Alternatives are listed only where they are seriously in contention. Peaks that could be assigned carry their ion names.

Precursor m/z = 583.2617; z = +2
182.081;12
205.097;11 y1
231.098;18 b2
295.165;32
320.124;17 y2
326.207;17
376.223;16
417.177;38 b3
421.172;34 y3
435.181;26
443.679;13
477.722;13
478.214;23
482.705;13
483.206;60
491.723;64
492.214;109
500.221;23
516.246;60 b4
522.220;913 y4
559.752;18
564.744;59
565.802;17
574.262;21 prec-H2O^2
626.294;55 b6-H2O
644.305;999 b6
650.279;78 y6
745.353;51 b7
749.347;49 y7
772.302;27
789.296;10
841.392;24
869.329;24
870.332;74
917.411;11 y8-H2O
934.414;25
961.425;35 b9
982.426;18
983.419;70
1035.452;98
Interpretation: TEWVGATTDW
Conf.: very strong
Modifications: none | Chemical formula: C53H72N12O18 | Calculated mass: 1164.5088 Da | Precursor mass error: +0.1 ppm | Explained intensity: 73% | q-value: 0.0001

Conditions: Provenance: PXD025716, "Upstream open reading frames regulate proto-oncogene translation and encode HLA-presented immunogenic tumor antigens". The sample material stems from Homo sapiens. Sample details: material: CD34-enriched hematopoietic progenitor cells from mobilized blood; clinical group: benign (no hematological malignancy); extract: HLA class I peptides (W6/32 immunoaffinity); method: nano-LC-MS/MS, Orbitrap Fusion Lumos, CID, positive. Note that the peptides were measured with no protease digestion. Fragmentation = CID.